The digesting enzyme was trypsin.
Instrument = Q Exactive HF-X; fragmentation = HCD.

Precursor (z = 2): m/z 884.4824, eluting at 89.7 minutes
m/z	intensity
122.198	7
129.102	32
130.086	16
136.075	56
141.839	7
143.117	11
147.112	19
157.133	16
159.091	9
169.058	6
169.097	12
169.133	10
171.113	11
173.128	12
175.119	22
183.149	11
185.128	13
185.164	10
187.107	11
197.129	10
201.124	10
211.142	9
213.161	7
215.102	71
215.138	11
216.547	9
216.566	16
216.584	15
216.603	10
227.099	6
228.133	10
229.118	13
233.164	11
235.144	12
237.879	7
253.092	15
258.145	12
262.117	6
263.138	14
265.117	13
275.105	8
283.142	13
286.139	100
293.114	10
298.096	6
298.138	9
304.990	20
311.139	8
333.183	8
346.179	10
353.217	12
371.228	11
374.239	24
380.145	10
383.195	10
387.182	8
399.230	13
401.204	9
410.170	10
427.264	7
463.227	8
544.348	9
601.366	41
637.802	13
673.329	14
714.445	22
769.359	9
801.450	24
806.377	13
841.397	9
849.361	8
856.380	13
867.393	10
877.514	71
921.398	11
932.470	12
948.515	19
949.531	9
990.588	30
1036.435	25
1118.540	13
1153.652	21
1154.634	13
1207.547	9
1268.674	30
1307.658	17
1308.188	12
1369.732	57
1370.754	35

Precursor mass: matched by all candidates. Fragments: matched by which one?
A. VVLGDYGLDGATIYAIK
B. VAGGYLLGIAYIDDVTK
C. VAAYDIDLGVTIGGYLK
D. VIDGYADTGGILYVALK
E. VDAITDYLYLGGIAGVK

Choice E (VDAITDYLYLGGIAGVK). Number of matched b and y ions: 2 for A, 3 for B, 2 for C, 2 for D and 12 for E.

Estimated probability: 99%
Explained peaks: 147.11 y1, 374.24 y4, 544.35 y6, 601.37 y7, 714.45 y8, 877.51 y9, 990.59 y10, 1153.65 y11, 1268.67 y12, 1369.73 y13, 215.10 b2, 286.14 b3, 129.10 y1-18, 130.09 y1-17, 187.11 a2, 258.15 a3, 143.12 LG-28 internal, 157.13 AI-28 internal, 171.11 LG internal, 185.13 AI internal, 197.13 IT-18 internal, 215.14 IT internal, 228.13 LGG internal, 380.15 TDY internal, 401.20 DAIT internal, 136.08 imm. Y